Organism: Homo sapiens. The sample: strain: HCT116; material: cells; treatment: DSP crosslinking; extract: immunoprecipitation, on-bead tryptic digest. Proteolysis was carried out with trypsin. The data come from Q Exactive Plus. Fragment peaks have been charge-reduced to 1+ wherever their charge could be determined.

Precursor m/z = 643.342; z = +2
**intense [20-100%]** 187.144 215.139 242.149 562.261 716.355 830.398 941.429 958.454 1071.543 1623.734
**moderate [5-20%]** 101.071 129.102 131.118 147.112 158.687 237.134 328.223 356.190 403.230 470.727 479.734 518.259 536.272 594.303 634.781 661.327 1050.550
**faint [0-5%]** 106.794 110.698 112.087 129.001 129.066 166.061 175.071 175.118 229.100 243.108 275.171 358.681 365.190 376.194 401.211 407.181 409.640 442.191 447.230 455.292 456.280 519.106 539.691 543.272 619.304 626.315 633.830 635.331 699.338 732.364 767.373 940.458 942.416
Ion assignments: 187.14 [a2]; 716.36 [y6]; 215.14 [b2]; 830.40 [y7]; 1071.54 [y9]; 242.15 [int(IQ)]; 941.43 [y8-NH3]; 958.45 [y8]; 101.07 [imm. Q]; 536.27 [y9^2+]; 470.73 [y8-H2O^2+]; 518.26 [y4]; 129.10 [y1-H2O]; 403.23 [y3]; 147.11 [y1]; 356.19 [int(IQN)]; 479.73 [y8^2+]; 328.22 [b3]; 699.34 [y6-NH3]; 456.28 [b4]; 619.30 [y5]; 243.11 [int(QN)]; 940.46 [y8-H2O]; 358.68 [y6^2+]; 442.19 [int(PTDQ)]; 275.17 [y2]
Best match: TIIQNPTDQQK (secure)
Mods: none
Chemical formula: C54H92N16O20
Theoretical neutral mass: 1284.6674 Da
Bond coverage: 9 of 10
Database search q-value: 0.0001
Taxon: Homo sapiens
Precursor neutral mass: 1284.669 Da
Stretches of unproven order: T1-I2